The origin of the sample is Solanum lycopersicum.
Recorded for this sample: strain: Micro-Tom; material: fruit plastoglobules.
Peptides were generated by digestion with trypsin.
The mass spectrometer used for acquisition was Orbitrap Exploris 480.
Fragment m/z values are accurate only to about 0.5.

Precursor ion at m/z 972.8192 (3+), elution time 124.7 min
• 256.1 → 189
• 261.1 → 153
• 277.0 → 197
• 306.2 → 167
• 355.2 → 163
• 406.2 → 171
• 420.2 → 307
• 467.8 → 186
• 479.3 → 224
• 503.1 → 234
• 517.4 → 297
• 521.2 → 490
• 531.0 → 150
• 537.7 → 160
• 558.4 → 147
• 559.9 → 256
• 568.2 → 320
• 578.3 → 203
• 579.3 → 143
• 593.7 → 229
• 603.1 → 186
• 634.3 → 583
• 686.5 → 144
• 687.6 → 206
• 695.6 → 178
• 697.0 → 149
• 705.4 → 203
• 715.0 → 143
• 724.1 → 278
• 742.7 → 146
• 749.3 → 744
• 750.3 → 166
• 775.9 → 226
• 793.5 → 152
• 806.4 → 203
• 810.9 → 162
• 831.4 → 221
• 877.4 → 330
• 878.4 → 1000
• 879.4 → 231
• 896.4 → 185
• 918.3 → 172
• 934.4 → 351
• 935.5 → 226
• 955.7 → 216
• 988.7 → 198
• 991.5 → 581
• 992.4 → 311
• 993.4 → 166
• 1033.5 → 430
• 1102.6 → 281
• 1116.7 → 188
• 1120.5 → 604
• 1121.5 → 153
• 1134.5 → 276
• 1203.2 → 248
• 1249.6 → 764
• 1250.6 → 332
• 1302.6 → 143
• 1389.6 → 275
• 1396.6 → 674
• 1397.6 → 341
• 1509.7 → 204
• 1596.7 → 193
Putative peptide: LDHLVNNAGVTSVSLFEEIEDITNMR (confidence 0.99)
Modifications: none
Calculated monoisotopic mass: 2915.4335 Da
Mass error: +0.8 ppm
Matched intensity: 68%
Cleavages seen: 19 of 25
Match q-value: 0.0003
Interpreted peaks: 306.2 [y2]; 420.2 [y3]; 521.2 [y4]; 261.1 [y4^2+]; 634.3 [y5]; 749.3 [y6]; 878.4 [y7]; 991.5 [y8]; 1120.5 [y9]; 1249.6 [y10]; 1396.6 [y11]; 1509.7 [y12]; 1596.7 [y13]; 479.3 [b4]; 578.3 [b5]; 806.4 [b7]; 877.4 [b8]; 934.4 [b9]; 467.8 [b9^2+]; 1033.5 [b10]; 517.4 [b10^2+]; 1134.5 [b11]; 568.2 [b11^2+]; 503.1 [y4-18]; 1102.6 [y9-18]; 1302.6 [b13-18]; 1389.6 [b14-18]; 750.3 [y6 isotope]; 879.4 [y7 isotope]; 935.5 [b9 isotope]; 992.4 [y8 isotope]; 1121.5 [y9 isotope]; 1250.6 [y10 isotope]; 1397.6 [y11 isotope]